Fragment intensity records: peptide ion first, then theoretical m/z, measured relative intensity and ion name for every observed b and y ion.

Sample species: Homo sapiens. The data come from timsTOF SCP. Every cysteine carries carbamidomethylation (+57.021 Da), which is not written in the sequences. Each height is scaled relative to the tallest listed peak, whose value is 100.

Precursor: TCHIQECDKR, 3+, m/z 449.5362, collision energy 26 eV
262.086 : 100 b2+
303.214 : 75 y2+
399.145 : 41 b3+
418.190 : 64 y6++
418.241 : 32 y3+
474.732 : 58 y7++
512.229 : 32 b4+
543.261 : 59 y8++
578.271 : 40 y4+
623.277 : 42 y9++
640.287 : 27 b5+
707.314 : 20 y5+
769.330 : 23 b6+
835.373 : 60 y6+
948.457 : 18 y7+

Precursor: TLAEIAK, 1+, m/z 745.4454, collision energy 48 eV
215.139 : 96 b2+
218.150 : 59 y2+
286.176 : 59 b3+
331.234 : 84 y3+
415.219 : 67 b4+
460.277 : 66 y4+
528.303 : 29 b5+
531.314 : 100 y5+
599.340 : 58 b6+
644.398 : 22 y6+

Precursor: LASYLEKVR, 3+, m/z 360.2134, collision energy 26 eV
272.160 : 28 b3+
274.187 : 17 y2+
322.708 : 37 y5++
403.226 : 27 b7++
404.240 : 36 y6++
447.756 : 49 y7++
483.274 : 39 y8++
531.325 : 35 y4+
644.409 : 100 y5+
807.472 : 58 y6+

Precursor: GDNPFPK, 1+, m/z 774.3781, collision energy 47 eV
244.166 : 63 y2+
287.099 : 58 b3+
384.151 : 100 b4+
391.234 : 56 y3+
488.287 : 56 y4+
602.330 : 75 y5+

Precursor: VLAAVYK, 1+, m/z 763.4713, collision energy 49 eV
213.160 : 54 b2+
284.197 : 71 b3+
310.176 : 100 y2+
355.234 : 93 b4+
409.245 : 85 y3+
454.302 : 70 b5+
480.282 : 38 y4+
551.319 : 51 y5+
617.366 : 34 b6+

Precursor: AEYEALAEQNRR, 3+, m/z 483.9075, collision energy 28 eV
201.087 : 23 b2+
364.150 : 88 b3+
387.204 : 38 y6++
443.746 : 100 y7++
479.265 : 38 y8++
493.193 : 22 b4+
543.786 : 83 y9++
573.322 : 40 y4+
625.318 : 66 y10++
689.839 : 18 y11++
702.364 : 10 y5+
748.351 : 4 b7+
773.401 : 36 y6+
886.485 : 15 y7+
957.522 : 8 y8+

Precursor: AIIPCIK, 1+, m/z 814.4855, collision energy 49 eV
260.197 : 23 y2+
395.265 : 33 b4+
420.228 : 28 y3+
517.280 : 100 y4+
555.296 : 36 b5+
630.364 : 38 y5+
668.380 : 9 b6+
743.448 : 16 y6+